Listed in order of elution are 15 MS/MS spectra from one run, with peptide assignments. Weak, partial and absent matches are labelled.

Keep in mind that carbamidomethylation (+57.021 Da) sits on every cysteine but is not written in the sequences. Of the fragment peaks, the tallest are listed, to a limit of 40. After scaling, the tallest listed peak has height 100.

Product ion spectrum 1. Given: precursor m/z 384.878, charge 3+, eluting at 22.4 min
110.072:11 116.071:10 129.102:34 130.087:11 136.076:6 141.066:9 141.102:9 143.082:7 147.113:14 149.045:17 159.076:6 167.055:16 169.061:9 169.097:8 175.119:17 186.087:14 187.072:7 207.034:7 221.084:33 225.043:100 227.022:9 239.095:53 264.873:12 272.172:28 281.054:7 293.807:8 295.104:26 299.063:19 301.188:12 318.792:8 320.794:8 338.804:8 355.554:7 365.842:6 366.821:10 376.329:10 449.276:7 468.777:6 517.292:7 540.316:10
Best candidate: ANMPAKPAAPGK
Assignment confidence: probable, 90%
Runners-up: n/a
Elemental formula: C50H85N15O14S; Matched intensity: 17%; Protein: Cytoskeleton-associated protein 5 (CKAP5, G1TB71)
Peak identities:
* 129.102 = y1-H2O
* 186.087 = b2
* 147.113 = y1
* 301.188 = y3
* 130.087 = y1-NH3
* 540.316 = y6
* 169.061 = b2-NH3

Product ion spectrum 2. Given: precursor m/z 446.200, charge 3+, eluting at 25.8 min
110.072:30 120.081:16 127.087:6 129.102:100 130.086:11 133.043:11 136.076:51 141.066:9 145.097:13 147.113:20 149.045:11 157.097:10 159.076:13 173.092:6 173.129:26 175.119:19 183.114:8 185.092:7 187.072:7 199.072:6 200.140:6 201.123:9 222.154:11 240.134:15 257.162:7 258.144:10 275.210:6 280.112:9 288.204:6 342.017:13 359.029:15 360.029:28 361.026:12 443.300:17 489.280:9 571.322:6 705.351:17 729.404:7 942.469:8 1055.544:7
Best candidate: SPCFGDDDPAKK
Assignment confidence: probable, 90%
Runners-up: n/a
Elemental formula: C56H85N15O21S; Matched intensity: 35%; Protein: Secernin 1 (SCRN1, A0A5F9CBZ6)
Peak identities:
* 129.102 = y1-H2O
* 147.113 = y1
* 443.300 = y4
* 120.081 = immonium F
* 133.043 = immonium C(cam)
* 222.154 = y4^2
* 130.086 = y1-NH3
* 157.097 = a2
* 185.092 = b2
* 275.210 = y2

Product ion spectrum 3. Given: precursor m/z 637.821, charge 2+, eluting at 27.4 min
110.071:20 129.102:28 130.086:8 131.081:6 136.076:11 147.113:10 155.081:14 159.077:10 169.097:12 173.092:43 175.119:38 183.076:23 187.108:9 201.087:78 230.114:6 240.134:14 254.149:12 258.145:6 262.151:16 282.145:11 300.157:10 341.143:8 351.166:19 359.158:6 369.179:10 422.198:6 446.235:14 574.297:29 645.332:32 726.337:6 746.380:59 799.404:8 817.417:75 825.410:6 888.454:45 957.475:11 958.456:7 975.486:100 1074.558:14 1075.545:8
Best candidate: EAVSAATAQAAER
Assignment confidence: secure, 99%
Runners-up: n/a
Elemental formula: C51H87N17O21; Matched intensity: 79%; Protein: Vacuolar protein sorting 13 homolog C (VPS13C, G1SID3)
Peak identities:
* 975.486 = y10
* 201.087 = b2
* 817.417 = y8
* 746.380 = y7
* 888.454 = y9
* 173.092 = a2
* 175.119 = y1
* 645.332 = y6
* 574.297 = y5
* 183.076 = b2-H2O
* 240.134 = int. AVS-H2O
* 446.235 = y4
* 1074.558 = y11
* 169.097 = int. VS-H2O
* 282.145 = b3-H2O
* 957.475 = y10-H2O
* 369.179 = b4-H2O
* 159.077 = int. SA
* 300.157 = b3
* 187.108 = int. VS
* 799.404 = y8-H2O
* 958.456 = y10-NH3
* 258.145 = int. AVS
* 131.081 = int. SA-CO
* 230.114 = int. SAA

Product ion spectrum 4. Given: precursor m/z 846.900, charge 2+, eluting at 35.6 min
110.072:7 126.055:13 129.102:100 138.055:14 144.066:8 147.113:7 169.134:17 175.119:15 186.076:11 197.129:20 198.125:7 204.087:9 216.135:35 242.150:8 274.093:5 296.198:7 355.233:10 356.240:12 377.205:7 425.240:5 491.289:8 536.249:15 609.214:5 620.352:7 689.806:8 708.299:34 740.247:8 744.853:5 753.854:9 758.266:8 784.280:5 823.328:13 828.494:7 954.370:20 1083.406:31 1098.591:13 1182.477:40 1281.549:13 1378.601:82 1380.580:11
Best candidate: VSKPVVEMDGDEMTR
Assignment confidence: secure, 99%
Runners-up: n/a
Elemental formula: C69H117N19O26S2; Matched intensity: 57%; Protein: Isocitrate dehydrogenase [NADP] (IDH2, A0A5F9DQ55)
Peak identities:
* 1378.601 = y12
* 1182.477 = y10
* 216.135 = int. SK
* 708.299 = y6
* 1083.406 = y9
* 197.129 = int. PV
* 954.370 = y8
* 169.134 = int. PV-CO
* 175.119 = y1
* 536.249 = y4
* 1281.549 = y11
* 823.328 = y7
* 753.854 = y13^2
* 689.806 = y12^2
* 296.198 = int. PVV
* 198.125 = int. SK-H2O
* 425.240 = int. PVVE
* 744.853 = y13-H2O^2

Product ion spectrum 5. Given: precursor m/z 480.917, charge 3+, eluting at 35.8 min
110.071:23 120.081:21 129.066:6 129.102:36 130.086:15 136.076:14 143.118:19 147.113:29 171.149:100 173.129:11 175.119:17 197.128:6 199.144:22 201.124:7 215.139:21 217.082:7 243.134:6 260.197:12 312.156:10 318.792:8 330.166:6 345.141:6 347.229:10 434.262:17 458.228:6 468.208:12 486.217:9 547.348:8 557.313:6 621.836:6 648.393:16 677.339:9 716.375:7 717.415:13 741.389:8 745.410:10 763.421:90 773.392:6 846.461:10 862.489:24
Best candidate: EELQSLEQSHLK
Assignment confidence: probable, 85%
Runners-up: none of these - outside chance, 15%
Elemental formula: C61H101N17O23; Matched intensity: 18%; Protein: RB1-inducible coiled-coil protein 1 (RB1CC1, A0A5F9CNX7)
Peak identities:
* 129.102 = y1-H2O
* 147.113 = y1
* 110.071 = immonium H
* 130.086 = y1-NH3
* 260.197 = y2
* 741.389 = y6
Looks chimeric with: VVDTLSSIK [z=2] - b2 199.144, y3 347.229, y4 434.262, y5 547.348, y6 648.393, y7 763.421, y8 862.489

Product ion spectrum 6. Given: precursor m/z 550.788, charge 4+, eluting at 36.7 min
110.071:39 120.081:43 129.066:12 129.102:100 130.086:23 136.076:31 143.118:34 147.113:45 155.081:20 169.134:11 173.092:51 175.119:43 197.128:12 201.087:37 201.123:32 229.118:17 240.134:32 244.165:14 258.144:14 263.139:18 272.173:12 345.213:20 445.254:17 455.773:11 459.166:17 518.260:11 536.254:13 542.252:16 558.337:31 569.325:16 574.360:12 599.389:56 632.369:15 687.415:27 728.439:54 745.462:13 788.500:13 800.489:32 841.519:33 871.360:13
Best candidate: AESPVKEEAAEEAATITKPTK
Assignment confidence: probable, 90%
Runners-up: n/a
Elemental formula: C94H158N24O36; Matched intensity: 30%
Peak identities:
* 129.102 = y1-H2O
* 173.092 = a2
* 147.113 = y1
* 201.087 = b2
* 841.519 = y8-H2O
* 130.086 = y1-NH3
* 345.213 = y3
* 574.360 = y5

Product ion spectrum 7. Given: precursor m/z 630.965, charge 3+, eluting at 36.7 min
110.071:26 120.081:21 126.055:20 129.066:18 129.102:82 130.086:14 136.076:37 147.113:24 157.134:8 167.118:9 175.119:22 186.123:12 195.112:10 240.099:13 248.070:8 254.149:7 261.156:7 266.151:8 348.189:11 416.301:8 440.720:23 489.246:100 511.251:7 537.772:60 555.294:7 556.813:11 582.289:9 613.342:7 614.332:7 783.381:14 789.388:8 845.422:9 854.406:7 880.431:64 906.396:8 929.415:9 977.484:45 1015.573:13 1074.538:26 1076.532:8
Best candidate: EQLDVHDSLGSQAYSNK
Assignment confidence: probable, 90%
Runners-up: n/a
Elemental formula: C79H123N23O31; Matched intensity: 30%; Protein: Dystonin (DST, G1T6S4)
Peak identities:
* 129.102 = y1-H2O
* 136.076 = immonium Y
* 110.071 = immonium H
* 147.113 = y1
* 130.086 = y1-NH3
* 240.099 = b2-H2O
* 348.189 = y3
* 582.289 = y5
* 906.396 = b8-H2O
* 854.406 = y8
* 261.156 = y2
* 511.251 = y4
Looks chimeric with: GKPPPSFSWTR [z=2] - y1 175.119, b2 186.123, y6 783.381, y7 880.431, y8 977.484, y9 1074.538

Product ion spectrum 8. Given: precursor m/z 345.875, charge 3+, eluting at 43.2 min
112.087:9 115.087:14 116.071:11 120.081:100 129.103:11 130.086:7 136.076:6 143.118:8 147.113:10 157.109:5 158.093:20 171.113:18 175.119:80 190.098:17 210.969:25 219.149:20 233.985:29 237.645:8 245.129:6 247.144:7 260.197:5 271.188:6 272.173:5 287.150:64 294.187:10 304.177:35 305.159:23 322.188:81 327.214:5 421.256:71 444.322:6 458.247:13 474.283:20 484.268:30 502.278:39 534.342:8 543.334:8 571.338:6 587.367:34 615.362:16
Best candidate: FRPTLVFR
Assignment confidence: secure, 99%
Runners-up: n/a
Elemental formula: C50H78N14O10; Matched intensity: 74%; Protein: 4-aminobutyrate aminotransferase, mitochondrial (ABAT, A0A5F9DN53)
Peak identities:
* 120.081 = immonium F
* 322.188 = y2
* 175.119 = y1
* 421.256 = y3
* 287.150 = b2-NH3
* 502.278 = b4
* 304.177 = b2
* 587.367 = a5
* 484.268 = b4-H2O
* 305.159 = y2-NH3
* 474.283 = a4
* 158.093 = y1-NH3
* 219.149 = int. VF-CO
* 615.362 = b5
* 112.087 = immonium R-NH3
* 534.342 = y4
* 247.144 = int. VF
* 157.109 = y1-H2O

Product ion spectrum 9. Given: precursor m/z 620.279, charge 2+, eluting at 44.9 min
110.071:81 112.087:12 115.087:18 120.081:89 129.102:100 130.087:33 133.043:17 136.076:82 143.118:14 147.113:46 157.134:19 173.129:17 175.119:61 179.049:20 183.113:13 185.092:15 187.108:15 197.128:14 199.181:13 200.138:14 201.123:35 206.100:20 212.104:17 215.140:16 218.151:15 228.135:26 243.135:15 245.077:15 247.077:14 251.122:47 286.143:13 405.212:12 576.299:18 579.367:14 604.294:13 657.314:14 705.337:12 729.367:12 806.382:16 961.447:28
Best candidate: MFDELEQEAK
Assignment confidence: probable, 90%
Runners-up: n/a
Elemental formula: C53H82N12O20S; Matched intensity: 39%; Protein: Ankyrin 2 (ANK2, A0A5F9CNS6)
Peak identities:
* 129.102 = y1-H2O
* 120.081 = immonium F
* 251.122 = a2
* 147.113 = y1
* 201.123 = y2-NH3
* 130.087 = y1-NH3
* 961.447 = y8
* 218.151 = y2
* 200.138 = y2-H2O
* 604.294 = y5

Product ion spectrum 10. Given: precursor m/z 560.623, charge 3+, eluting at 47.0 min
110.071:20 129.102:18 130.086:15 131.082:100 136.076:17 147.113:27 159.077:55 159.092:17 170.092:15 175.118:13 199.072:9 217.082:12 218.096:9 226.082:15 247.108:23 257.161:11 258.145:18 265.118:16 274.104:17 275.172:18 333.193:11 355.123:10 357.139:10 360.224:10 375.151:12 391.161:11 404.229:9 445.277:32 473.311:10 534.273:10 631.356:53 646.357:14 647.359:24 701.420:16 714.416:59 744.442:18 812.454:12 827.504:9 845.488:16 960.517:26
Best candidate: NMQNVEHIPLTLDR
Assignment confidence: uncertain, 60%
Runners-up: GVAGPVTFRM[Oxidation]PEFQK - outside chance, 5%; none of these - outside chance, 35%
Peak identities, taking the likeliest candidate:
* 714.416 = y6
* 110.071 = immonium H
* 175.118 = y1
* 218.096 = a2
* 827.504 = y7
Looks chimeric with: SADTLWGIQK [z=2] - y1 147.113, b2 159.077, b3 274.104, y2 275.172, b4 375.151, y4 445.277, y5 631.356, y6 744.442, y7 845.488, y8 960.517

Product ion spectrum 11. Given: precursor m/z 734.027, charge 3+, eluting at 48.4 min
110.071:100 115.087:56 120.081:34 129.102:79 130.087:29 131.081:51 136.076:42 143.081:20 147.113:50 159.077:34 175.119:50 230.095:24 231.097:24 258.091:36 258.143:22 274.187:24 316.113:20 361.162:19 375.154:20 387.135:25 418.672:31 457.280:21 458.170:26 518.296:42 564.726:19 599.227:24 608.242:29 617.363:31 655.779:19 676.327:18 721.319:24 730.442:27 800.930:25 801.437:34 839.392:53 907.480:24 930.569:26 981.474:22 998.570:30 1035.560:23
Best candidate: AAPCEAPGHSYESLLVTAAQK
Assignment confidence: probable, 90%
Runners-up: n/a
Elemental formula: C95H150N26O32S; Matched intensity: 50%; Protein: Heteroous nuclear ribonucleoprotein L (HNRNPL, G1U3I5)
Peak identities:
* 110.071 = immonium H
* 129.102 = y1-H2O
* 115.087 = a2
* 147.113 = y1
* 518.296 = y5
* 136.076 = immonium Y
* 801.437 = y15^2+i
* 617.363 = y6
* 130.087 = y1-NH3
* 730.442 = y7
* 930.569 = y9
* 458.170 = int. APCE
* 387.135 = int. PCE
* 800.930 = y15^2
* 258.143 = y2-NH3
* 457.280 = y9-NH3^2
* 143.081 = b2

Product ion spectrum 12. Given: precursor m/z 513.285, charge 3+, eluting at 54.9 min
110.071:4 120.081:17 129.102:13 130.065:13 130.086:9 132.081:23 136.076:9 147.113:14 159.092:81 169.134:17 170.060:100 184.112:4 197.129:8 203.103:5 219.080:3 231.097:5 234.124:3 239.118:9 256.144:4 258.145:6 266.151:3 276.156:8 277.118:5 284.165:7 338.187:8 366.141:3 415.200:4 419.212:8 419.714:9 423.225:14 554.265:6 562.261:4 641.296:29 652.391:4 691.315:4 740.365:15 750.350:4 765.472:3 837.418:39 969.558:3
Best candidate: TEIAGPGFINIHLR
Assignment confidence: probable, 90%
Runners-up: n/a
Elemental formula: C70H112N20O19; Matched intensity: 8%; Protein: Arginine--tRNA ligase, cytoplasmic (RARS1, G1TA11)
Peak identities:
* 120.081 = immonium F
* 231.097 = b2
* 203.103 = a2
* 110.071 = immonium H
* 652.391 = y5
* 765.472 = y6
* 969.558 = y8
Looks chimeric with: WPVSMFEK [z=2] - y1 147.113, y2 276.156, y3 423.225, y4 554.265, y5 641.296, y6 740.365, y7 837.418

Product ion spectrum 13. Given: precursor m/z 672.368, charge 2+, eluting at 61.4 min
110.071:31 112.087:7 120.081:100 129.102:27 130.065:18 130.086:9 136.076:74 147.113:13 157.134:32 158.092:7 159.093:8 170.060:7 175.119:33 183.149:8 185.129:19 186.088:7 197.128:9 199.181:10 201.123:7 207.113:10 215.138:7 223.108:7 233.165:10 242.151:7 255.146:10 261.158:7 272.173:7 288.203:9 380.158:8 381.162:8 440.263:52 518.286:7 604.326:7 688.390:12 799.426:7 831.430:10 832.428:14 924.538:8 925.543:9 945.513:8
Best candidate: ALETLQGLLEEK
Assignment confidence: probable, 90%
Runners-up: n/a
Elemental formula: C59H102N14O21; Matched intensity: 19%; Protein: Nuclear mitotic apparatus protein 1 (NUMA1, G1U6N8)
Peak identities:
* 157.134 = a2
* 129.102 = y1-H2O
* 185.129 = b2
* 147.113 = y1
* 688.390 = y6
* 130.086 = y1-NH3
* 799.426 = y7-NH3
* 518.286 = y4

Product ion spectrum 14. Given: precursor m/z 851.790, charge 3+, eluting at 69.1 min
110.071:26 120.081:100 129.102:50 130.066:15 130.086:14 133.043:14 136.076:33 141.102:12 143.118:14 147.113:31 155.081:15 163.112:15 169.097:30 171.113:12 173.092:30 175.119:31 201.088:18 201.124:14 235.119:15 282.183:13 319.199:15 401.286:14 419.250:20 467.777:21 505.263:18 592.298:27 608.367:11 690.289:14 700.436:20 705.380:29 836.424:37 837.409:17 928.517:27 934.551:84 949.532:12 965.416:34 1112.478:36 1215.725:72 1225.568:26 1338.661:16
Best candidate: KGSQECFQFILPALPHAIDLLR
Assignment confidence: probable, 90%
Runners-up: n/a
Elemental formula: C117H185N31O31S; Matched intensity: 57%; Protein: Gephyrin (GPHN, A0A5F9D9E8)
Peak identities:
* 120.081 = immonium F
* 934.551 = y8
* 1215.725 = y11
* 1112.478 = b9
* 965.416 = b8
* 175.119 = y1
* 169.097 = b2-NH3
* 110.071 = immonium H
* 1225.568 = b10
* 467.777 = y8^2
* 700.436 = y6
* 419.250 = y7^2
* 1338.661 = b11
* 235.119 = int. PH
* 690.289 = b6
* 133.043 = immonium C(cam)
* 401.286 = y3
* 282.183 = int. LPA
* 608.367 = y11^2

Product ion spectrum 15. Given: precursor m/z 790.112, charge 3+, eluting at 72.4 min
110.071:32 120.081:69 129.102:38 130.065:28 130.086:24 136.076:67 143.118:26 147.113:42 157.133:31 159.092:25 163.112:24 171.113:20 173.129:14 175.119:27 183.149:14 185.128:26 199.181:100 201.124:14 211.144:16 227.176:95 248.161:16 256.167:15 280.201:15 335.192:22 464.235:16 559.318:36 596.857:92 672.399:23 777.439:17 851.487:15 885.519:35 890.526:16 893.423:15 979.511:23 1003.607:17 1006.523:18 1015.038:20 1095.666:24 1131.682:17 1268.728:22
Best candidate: LLIAGTESSDLHQILSLLESTK
Assignment confidence: probable, 90%
Runners-up: n/a
Elemental formula: C104H178N26O36; Matched intensity: 58%; Protein: Amino acid transporter heavy chain SLC3A2 (SLC3A2, Q7YQK3)
Peak identities:
* 199.181 = a2
* 227.176 = b2
* 147.113 = y1
* 129.102 = y1-H2O
* 559.318 = y5-H2O
* 110.071 = immonium H
* 157.133 = int. IA-CO
* 185.128 = int. IA
* 159.092 = y3-H2O^2
* 130.086 = y1-NH3
* 672.399 = y6-H2O
* 979.511 = y18^2
* 335.192 = y3
* 1268.728 = y11
* 1015.038 = y19^2
* 1006.523 = y19-NH3^2
* 1003.607 = y9
* 1131.682 = y10
* 777.439 = y7
* 464.235 = y4
* 890.526 = y8
* 248.161 = y2
* 173.129 = int. LS-CO
* 201.124 = int. LS

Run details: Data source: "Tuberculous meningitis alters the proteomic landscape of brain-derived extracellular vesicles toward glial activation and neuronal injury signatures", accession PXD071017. Origin (species): Oryctolagus cuniculus. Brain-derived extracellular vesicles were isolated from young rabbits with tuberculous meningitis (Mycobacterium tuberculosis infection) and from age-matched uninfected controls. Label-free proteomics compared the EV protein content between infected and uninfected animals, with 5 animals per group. Sample details: material: brain-derived extracellular vesicles. Enzyme used for proteolysis: trypsin. Measurements were performed with Orbitrap Exploris 240 as the instrument.